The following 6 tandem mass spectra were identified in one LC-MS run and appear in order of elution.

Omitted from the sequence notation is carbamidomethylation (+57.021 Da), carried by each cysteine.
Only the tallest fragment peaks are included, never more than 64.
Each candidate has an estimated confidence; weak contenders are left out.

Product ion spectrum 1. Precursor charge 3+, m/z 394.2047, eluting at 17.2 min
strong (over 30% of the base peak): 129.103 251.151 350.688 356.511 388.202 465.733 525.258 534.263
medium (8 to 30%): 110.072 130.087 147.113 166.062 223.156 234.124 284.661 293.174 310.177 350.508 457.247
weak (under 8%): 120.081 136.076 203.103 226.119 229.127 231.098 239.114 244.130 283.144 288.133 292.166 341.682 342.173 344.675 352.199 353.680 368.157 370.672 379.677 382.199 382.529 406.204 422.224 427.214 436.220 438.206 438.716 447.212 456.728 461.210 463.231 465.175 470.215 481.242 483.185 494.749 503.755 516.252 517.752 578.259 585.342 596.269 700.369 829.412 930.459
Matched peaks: y8+++ at 356.511 | y8++ at 534.263 | y7++ at 465.733 | precursor-H2O+++ at 388.202 | b2 at 251.151 | y8-H2O++ at 525.258 | y5++ at 350.688 | y1-H2O at 129.103 | y3 at 457.247 | y1 at 147.113 | imm H at 110.072 | y2 at 310.177 | y4++ at 293.174 | y1-NH3 at 130.087 | a2 at 223.156 | y4-NH3++ at 284.661 | y5 at 700.369 | y7-H2O++ at 456.728 | TE-CO internal at 203.103 | imm Y at 136.076 | imm F at 120.081 | HT internal at 239.114 | b5 at 596.269 | TE internal at 231.098 | HTED internal at 483.185 | b4 at 481.242 | b3 at 352.199 | b8++ at 517.752 | y3++ at 229.127 | y4 at 585.342 | b4-H2O at 463.231 | b7-H2O++ at 427.214 | y7 at 930.459 | y6-H2O++ at 406.204 | y6 at 829.412 | b5-H2O at 578.259 | b6-H2O++ at 353.680 | DK internal at 244.130 | y2-H2O at 292.166 | HTE internal at 368.157 | y5-NH3++ at 342.173 | b7++ at 436.220 | y5-H2O++ at 341.682
Leading candidate: IHTEDKFYK
Reliability: confident, 99%
Elemental formula: C55H81N13O16
Backbone bonds with an ion: 8 of 8

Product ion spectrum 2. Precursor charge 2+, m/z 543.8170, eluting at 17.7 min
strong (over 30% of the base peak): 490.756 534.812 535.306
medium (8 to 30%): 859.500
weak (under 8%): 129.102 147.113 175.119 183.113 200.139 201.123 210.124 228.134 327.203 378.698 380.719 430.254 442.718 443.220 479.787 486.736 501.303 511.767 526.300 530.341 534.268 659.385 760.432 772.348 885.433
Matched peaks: precursor-NH3++ at 535.306 | precursor-H2O++ at 534.812 | y7 at 859.500 | y6 at 760.432 | a2 at 200.139 | b2 at 228.134 | y7++ at 430.254 | y6++ at 380.719 | y1 at 175.119 | y4 at 530.341 | y5 at 659.385 | b3 at 327.203 | b2-H2O at 210.124 | y8++ at 479.787 | VT-H2O internal at 183.113 | VT internal at 201.123
Leading candidate: QVVTENLKR
Reliability: confident, 99%
Elemental formula: C46H83N15O15
Backbone bonds with an ion: 6 of 8

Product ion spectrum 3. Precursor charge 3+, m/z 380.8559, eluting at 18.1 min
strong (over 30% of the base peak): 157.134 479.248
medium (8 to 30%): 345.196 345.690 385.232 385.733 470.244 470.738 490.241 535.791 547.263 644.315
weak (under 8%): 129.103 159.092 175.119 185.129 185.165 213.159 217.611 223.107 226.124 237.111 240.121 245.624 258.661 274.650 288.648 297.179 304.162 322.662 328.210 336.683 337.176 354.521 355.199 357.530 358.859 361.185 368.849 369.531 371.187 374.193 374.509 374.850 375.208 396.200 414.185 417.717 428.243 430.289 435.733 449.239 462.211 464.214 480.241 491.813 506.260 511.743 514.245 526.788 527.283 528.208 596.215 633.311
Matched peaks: y4 at 547.263 | y3 at 490.241 | y5 at 644.315 | y2 at 304.162 | b6-H2O at 633.311 | y7++ at 449.239 | y8++ at 506.260 | y1 at 175.119 | precursor-H2O+++ at 374.850 | imm W at 159.092 | b4-H2O++ at 240.121 | y3-NH3++ at 237.111 | y3++ at 245.624 | y5++ at 322.662 | y6++ at 371.187 | b5-H2O++ at 288.648
Leading candidate: ENRPPGWER
Reliability: confident, 99%
Elemental formula: C49H73N17O15
Backbone bonds with an ion: 8 of 8

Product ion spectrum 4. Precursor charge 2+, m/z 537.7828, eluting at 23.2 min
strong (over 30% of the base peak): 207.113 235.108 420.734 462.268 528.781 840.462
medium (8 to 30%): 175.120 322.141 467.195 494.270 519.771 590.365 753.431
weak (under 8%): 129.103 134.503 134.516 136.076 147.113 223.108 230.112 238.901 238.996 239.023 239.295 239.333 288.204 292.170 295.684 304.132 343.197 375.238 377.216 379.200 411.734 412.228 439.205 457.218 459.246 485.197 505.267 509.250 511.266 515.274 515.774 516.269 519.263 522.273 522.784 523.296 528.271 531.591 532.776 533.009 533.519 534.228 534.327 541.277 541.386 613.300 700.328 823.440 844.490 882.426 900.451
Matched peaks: y7++ at 420.734 | precursor-H2O++ at 528.781 | a2 at 207.113 | y7 at 840.462 | y4 at 462.268 | b2 at 235.108 | y5 at 590.365 | y8++ at 494.270 | b3 at 322.141 | y6 at 753.431 | y1 at 175.120 | b4-H2O at 467.195 | y6++ at 377.216 | b3-H2O at 304.132 | y3 at 375.238 | y7-H2O++ at 411.734 | b8 at 900.451 | b5 at 613.300 | imm Y at 136.076 | b6 at 700.328 | SYK internal at 379.200 | y2 at 288.204 | y7-NH3 at 823.440 | y5++ at 295.684
Leading candidate: SFSYKSSLR
Reliability: confident, 99%
Elemental formula: C48H75N13O15
Backbone bonds with an ion: 8 of 8

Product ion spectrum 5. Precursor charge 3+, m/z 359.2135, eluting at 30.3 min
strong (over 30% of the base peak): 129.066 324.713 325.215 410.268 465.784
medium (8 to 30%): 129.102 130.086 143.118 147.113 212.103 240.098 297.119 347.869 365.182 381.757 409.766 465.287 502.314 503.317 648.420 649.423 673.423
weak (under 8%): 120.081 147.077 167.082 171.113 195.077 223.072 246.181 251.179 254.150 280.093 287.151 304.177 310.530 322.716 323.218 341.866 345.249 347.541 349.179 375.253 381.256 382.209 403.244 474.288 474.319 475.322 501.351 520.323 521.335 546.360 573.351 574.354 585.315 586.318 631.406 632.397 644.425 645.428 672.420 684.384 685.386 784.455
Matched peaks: y5++ at 324.713 | y7++ at 409.766 | y1 at 147.113 | b2-H2O at 240.098 | y1-H2O at 129.102 | y1-NH3 at 130.086 | b3-H2O at 297.119 | y5 at 648.420 | y8-NH3++ at 465.287 | FRVV internal at 502.314 | imm F at 120.081 | y4++ at 251.179 | y2 at 246.181 | y6++ at 381.256 | y4 at 501.351 | FRV internal at 403.244 | y3 at 345.249
Leading candidate: EQGIFRVVK
Reliability: confident, 99%
Elemental formula: C49H82N14O13
Backbone bonds with an ion: 7 of 8

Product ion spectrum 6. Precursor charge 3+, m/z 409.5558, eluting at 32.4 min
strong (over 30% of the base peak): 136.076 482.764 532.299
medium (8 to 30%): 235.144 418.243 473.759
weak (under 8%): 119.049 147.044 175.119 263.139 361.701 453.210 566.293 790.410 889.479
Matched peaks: y7++ at 482.764 | y8++ at 532.299 | imm Y at 136.076 | a2 at 235.144 | y6++ at 418.243 | y7-H2O++ at 473.759 | y1 at 175.119 | b2 at 263.139 | y3 at 453.210 | y4 at 566.293 | y5++ at 361.701
Leading candidate: YVELRIYDR
Reliability: confident, 99%
Elemental formula: C56H87N15O16
Backbone bonds with an ion: 7 of 8

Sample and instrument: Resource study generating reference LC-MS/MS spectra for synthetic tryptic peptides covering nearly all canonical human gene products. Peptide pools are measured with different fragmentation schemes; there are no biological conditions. Sample details: run type: standard. The peptide ions were fragmented by HCD. No biological sample was used; the peptides were synthesised.